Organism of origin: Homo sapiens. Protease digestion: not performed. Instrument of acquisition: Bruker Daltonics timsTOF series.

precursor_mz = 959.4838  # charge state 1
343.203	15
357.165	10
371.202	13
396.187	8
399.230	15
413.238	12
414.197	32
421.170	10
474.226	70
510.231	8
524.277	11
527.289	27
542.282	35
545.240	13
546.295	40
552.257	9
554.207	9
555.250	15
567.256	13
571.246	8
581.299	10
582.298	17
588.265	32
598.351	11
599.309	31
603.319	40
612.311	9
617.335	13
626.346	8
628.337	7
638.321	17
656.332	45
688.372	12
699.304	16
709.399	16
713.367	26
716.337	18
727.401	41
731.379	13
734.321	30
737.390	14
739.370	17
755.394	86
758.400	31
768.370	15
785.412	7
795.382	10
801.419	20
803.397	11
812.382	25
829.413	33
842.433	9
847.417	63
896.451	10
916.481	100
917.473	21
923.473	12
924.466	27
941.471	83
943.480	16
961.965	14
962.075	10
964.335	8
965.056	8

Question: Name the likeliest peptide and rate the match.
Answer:
* EVQGKGGVW: 99%

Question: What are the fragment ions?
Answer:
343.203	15 n/a
357.165	10 b3
371.202	13 internal QGKG
396.187	8 b4-H2O
399.230	15 n/a
413.238	12 n/a
414.197	32 b4
421.170	10 n/a
474.226	70 n/a
510.231	8 n/a
524.277	11 b5-H2O
527.289	27 n/a
542.282	35 b5
545.240	13 n/a
546.295	40 y5
552.257	9 n/a
554.207	9 n/a
555.250	15 n/a
567.256	13 n/a
571.246	8 n/a
581.299	10 b6-H2O
582.298	17 b6-NH3
588.265	32 n/a
598.351	11 n/a
599.309	31 b6
603.319	40 y6
612.311	9 n/a
617.335	13 n/a
626.346	8 n/a
628.337	7 a7
638.321	17 b7-H2O
656.332	45 b7
688.372	12 n/a
699.304	16 n/a
709.399	16 n/a
713.367	26 n/a
716.337	18 n/a
727.401	41 a8
731.379	13 y7
734.321	30 n/a
737.390	14 b8-H2O
739.370	17 n/a
755.394	86 b8
758.400	31 n/a
768.370	15 n/a
785.412	7 n/a
795.382	10 n/a
801.419	20 n/a
803.397	11 n/a
812.382	25 n/a
829.413	33 n/a
842.433	9 n/a
847.417	63 n/a
896.451	10 n/a
916.481	100 n/a
917.473	21 n/a
923.473	12 n/a
924.466	27 n/a
941.471	83 prec-H2O
943.480	16 n/a
961.965	14 n/a
962.075	10 n/a
964.335	8 n/a
965.056	8 n/a

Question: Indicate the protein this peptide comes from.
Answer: Paraneoplastic antigen Ma2 (PNMA2, Q9UL42), residues 81 to 89.